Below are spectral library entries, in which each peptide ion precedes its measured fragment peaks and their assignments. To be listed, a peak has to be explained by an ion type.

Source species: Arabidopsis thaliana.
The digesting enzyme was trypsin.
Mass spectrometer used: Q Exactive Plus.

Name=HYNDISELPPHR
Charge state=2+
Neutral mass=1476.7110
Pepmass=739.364
Peak m/z | intensity | Annotation
110.072 | 100 | Imm-H
301.129 | 76 | b(2)
1177.597 | 65 | y(10)
506.283 | 59 | y(4)
273.133 | 44 | a(2)
175.119 | 39 | y(1)
835.438 | 33 | y(7)
1341.642 | 24 | y(11) M+1
1340.645 | 24 | y(11)
530.200 | 21 | b(4)
619.365 | 21 | y(5)
1063.558 | 17 | y(9)
948.516 | 15 | y(8)
136.075 | 14 | Imm-Y
643.276 | 13 | b(5)
397.164 | 11 | b(3)-H2O
P(correct): 99%

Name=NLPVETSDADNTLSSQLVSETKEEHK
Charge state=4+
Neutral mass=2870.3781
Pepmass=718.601
Peak m/z | intensity | Annotation
200.139 | 100 | a(2)
751.378 | 40 | y(13)++
987.474 | 37 | y(8)
228.134 | 26 | b(2)
808.427 | 26 | y(14)++ M+1
807.919 | 23 | y(14)++
197.128 | 22 | int PV
326.171 | 21 | int PVE
1086.548 | 16 | y(9)
707.861 | 15 | y(12)++
629.281 | 13 | int PVETSD
284.171 | 12 | y(2)
1199.620 | 12 | y(10)
858.942 | 12 | y(15)++ M+1
201.123 | 10 | int LS
915.468 | 10 | y(16)++
325.186 | 10 | b(3)
858.436 | 9 | y(15)++
416.215 | 8 | int NTLS
215.139 | 8 | int TL
229.116 | 8 | int VE
900.443 | 8 | y(7)
216.098 | 8 | int NT
771.402 | 7 | y(6)
1151.530 | 7 | y(21)-NH3++
303.130 | 6 | int SSQ
906.963 | 6 | y(16)-NH3++
1215.571 | 6 | y(22)-H2O++
927.450 | 6 | b(9)
882.432 | 5 | y(7)-H2O
P(correct): 99%

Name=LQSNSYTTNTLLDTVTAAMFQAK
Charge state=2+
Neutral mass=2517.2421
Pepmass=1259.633
Peak m/z | intensity | Annotation
1295.667 | 100 | y(12)
1182.582 | 86 | y(11)
867.438 | 85 | y(8)
1825.939 | 77 | y(17)
695.354 | 69 | y(6)
1724.894 | 67 | y(16)
624.317 | 60 | y(5)
1067.557 | 57 | y(10)
1408.748 | 56 | y(13)
1623.840 | 55 | y(15)
493.277 | 55 | y(4)
1509.792 | 50 | y(14)
242.150 | 50 | b(2)
766.392 | 50 | y(7)
966.506 | 33 | y(9)
329.181 | 33 | b(3)
346.210 | 29 | y(3)
218.150 | 24 | y(2)
289.114 | 18 | int SNS
202.082 | 17 | int SN
2076.030 | 17 | y(19)
1808.919 | 14 | y(17)-NH3
693.323 | 13 | b(6)
1093.482 | 13 | b(10)-NH3
1707.862 | 13 | y(16)-NH3
1606.821 | 12 | y(15)-NH3
675.307 | 12 | b(6)-H2O
271.103 | 12 | int SNS-H2O
2277.118 | 12 | y(21)
794.373 | 11 | b(7)
776.360 | 11 | b(7)-H2O
328.198 | 11 | y(3)-H2O
1110.504 | 11 | b(10)
1205.582 | 10 | b(11)-H2O
225.123 | 10 | b(2)-NH3
425.213 | 9 | b(4)-H2O
1092.495 | 9 | b(10)-H2O
878.392 | 8 | b(8)-NH3
P(correct): 99%